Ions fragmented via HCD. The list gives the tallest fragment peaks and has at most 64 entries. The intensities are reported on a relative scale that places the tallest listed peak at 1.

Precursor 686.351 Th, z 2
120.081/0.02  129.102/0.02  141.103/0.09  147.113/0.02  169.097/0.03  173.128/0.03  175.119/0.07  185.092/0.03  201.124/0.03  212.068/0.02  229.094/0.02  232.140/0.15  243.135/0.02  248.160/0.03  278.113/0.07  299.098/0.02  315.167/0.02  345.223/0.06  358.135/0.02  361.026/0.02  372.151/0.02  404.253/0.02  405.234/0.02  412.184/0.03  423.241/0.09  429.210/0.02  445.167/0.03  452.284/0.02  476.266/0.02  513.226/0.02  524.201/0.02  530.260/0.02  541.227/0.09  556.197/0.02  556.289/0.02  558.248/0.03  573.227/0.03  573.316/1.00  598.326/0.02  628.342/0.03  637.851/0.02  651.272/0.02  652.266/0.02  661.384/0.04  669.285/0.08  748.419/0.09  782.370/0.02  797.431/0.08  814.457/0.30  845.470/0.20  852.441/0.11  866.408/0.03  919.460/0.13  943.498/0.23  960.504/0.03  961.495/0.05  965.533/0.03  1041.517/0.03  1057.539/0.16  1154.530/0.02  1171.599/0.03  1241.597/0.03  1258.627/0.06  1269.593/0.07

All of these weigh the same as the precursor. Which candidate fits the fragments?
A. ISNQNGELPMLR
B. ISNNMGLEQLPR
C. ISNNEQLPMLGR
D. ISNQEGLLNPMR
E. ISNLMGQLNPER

Option C: ISNNEQLPMLGR.

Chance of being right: 0.90
Identified fragments: {"y1": 175.119, "y2": 232.140, "y3": 345.223, "y4": 476.266, "y5": 573.316, "y7": 814.457, "y8": 943.498, "y9": 1057.539, "y10": 1171.599, "y11": 1258.627, "b2": 201.124, "b3": 315.167, "b4": 429.210, "b5": 558.248, "y5-NH3": 556.289, "y7-NH3": 797.431, "y11-NH3": 1241.597, "b4-NH3": 412.184, "b5-NH3": 541.227, "b6-NH3": 669.285, "b7-NH3": 782.370, "a2": 173.128, "a5": 530.260, "int(NN)": 229.094, "int(NNE)": 358.135, "int(NEQ)": 372.151, "int(SNNE)": 445.167}